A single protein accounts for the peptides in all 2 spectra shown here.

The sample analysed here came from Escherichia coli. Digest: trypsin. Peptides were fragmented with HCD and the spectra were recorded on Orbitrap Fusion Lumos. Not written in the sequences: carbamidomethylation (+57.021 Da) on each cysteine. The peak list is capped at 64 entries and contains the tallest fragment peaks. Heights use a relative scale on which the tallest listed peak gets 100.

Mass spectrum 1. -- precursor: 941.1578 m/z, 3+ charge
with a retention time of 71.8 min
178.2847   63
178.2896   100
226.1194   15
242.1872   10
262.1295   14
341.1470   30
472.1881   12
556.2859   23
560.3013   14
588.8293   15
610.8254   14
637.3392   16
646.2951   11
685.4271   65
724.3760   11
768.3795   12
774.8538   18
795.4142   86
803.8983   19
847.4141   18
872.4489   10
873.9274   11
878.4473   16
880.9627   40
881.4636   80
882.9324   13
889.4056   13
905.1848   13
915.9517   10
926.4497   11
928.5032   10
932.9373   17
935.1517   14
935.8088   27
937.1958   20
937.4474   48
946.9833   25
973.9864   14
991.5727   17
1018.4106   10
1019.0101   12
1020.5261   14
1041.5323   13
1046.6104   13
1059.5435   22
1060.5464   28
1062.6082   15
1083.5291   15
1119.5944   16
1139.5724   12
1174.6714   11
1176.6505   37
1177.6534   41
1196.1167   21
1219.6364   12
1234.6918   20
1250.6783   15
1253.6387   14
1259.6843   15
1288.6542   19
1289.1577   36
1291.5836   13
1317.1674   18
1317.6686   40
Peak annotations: 556.2859 = b6 | 724.3760 = b8 | 795.4142 = b9 | 1020.5261 = b11 | 1119.5944 = b12 | 560.3013 = b12²⁺ | 610.8254 = b13²⁺ | 768.3795 = b16²⁺ | 803.8983 = b17²⁺ | 847.4141 = b18²⁺ | 882.9324 = b19²⁺ | 926.4497 = b20²⁺ | 1139.5724 = b24²⁺ | 1196.1167 = b25²⁺ | 1288.6542 = b27²⁺ | 1317.1674 = b28²⁺ | 637.3392 = b14-H2O²⁺ | 873.9274 = b19-H2O²⁺ | 973.9864 = b21-H2O²⁺ | 935.1517 = parent-H2O³⁺ | 1289.1577 = b27²⁺ isotope | 1317.6686 = b28²⁺ isotope
Top hit: RAAGEAPAAPQVTAEDASASLAELLNAGLG
Confidence in the match: highly likely, 90%

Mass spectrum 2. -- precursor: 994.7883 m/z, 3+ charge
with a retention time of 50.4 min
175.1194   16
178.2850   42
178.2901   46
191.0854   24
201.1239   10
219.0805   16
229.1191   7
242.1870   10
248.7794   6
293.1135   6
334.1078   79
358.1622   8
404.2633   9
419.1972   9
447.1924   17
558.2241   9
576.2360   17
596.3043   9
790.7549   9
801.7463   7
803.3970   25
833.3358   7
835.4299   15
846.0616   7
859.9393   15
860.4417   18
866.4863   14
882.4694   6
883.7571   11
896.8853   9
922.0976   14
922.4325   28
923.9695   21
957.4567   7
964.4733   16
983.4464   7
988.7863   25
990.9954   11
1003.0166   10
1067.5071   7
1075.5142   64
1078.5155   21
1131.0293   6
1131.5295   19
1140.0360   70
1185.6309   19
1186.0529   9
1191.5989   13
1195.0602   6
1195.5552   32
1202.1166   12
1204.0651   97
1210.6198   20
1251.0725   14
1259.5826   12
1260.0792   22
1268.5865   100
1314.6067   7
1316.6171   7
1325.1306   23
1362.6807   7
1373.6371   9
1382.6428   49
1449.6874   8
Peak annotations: 175.1194 = y1 | 404.2633 = y3 | 835.4299 = y7 | 964.4733 = y8 | 1078.5155 = y9 | 1191.5989 = y10 | 596.3043 = y10²⁺ | 1449.6874 = y12 | 803.3970 = y13²⁺ | 859.9393 = y14²⁺ | 923.9695 = y15²⁺ | 1075.5142 = y17²⁺ | 1140.0360 = y18²⁺ | 1204.0651 = y19²⁺ | 1268.5865 = y20²⁺ | 1325.1306 = y21²⁺ | 883.7571 = y21³⁺ | 1382.6428 = y22²⁺ | 922.0976 = y22³⁺ | 219.0805 = b2 | 334.1078 = b3 | 447.1924 = b4 | 576.2360 = b5 | 833.3358 = b7 | 1131.0293 = y18-H2O²⁺ | 1131.5295 = y18-NH3²⁺ | 1195.0602 = y19-H2O²⁺ | 1195.5552 = y19-NH3²⁺ | 1259.5826 = y20-H2O²⁺ | 1260.0792 = y20-NH3²⁺ | 1316.6171 = y21-NH3²⁺ | 1373.6371 = y22-H2O²⁺ | 558.2241 = b5-H2O | 191.0854 = a2 | 419.1972 = a4 | 988.7863 = parent-H2O³⁺ | 201.1239 = internal-DL-CO | 229.1191 = internal-DL | 358.1622 = internal-DLE | 860.4417 = y14²⁺ isotope | 922.4325 = y22³⁺ isotope
Top hit: SMDLEQECE[+14.0157]QLREELNETNSETKR
Confidence in the match: highly likely, 90%

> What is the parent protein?
DNA-directed RNA polymerase subunit beta' (rpoC, P0A8T8).

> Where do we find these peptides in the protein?
SMDLEQECEQLREELNETNSETKR (191-214), RAAGEAPAAPQVTAEDASASLAELLNAGLG (1373-1402).

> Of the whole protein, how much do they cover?
Sequence coverage is 4% (54 of 1407 residues).